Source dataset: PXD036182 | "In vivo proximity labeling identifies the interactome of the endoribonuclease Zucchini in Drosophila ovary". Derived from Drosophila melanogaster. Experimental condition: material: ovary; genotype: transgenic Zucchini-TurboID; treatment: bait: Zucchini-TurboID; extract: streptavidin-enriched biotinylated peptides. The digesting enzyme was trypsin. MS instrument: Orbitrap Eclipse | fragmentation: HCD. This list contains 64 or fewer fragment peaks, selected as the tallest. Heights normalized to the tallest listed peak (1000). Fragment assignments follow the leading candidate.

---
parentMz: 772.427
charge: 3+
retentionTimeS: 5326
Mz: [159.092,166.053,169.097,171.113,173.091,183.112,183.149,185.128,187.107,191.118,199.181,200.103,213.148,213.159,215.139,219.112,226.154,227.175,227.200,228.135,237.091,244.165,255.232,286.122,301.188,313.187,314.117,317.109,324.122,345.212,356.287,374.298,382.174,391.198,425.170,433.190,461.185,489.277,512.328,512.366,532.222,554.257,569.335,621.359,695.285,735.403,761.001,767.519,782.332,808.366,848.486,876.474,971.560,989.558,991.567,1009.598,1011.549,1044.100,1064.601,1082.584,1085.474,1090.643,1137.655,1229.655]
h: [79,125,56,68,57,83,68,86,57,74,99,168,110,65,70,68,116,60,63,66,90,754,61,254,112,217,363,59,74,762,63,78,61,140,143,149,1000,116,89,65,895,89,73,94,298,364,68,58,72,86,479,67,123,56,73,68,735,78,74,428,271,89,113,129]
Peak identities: y1 +M[+15.9949] (166.053), y2 +A (237.091), y3 +S (324.122), y4 +T (425.170), y9 (782.332), b2 +AQ (200.103), b3 +L (313.187), b11 (1009.598), b13 +GA (1137.655), y2-CH4SO (173.091)
Leading candidate: AQLLTAGAGLLGALVAIGGSGVTSAM[+15.9949]
Probability correct: 90%
Mods: oxidation on M26; Formula: C100H175N27O33S; Monoisotopic mass: 2314.2566 Da; Cleavages seen: 9 of 25; Order not fixed by the main ion series: A1-Q2, L4-L11, G12-A13, L14-I17, G18-V22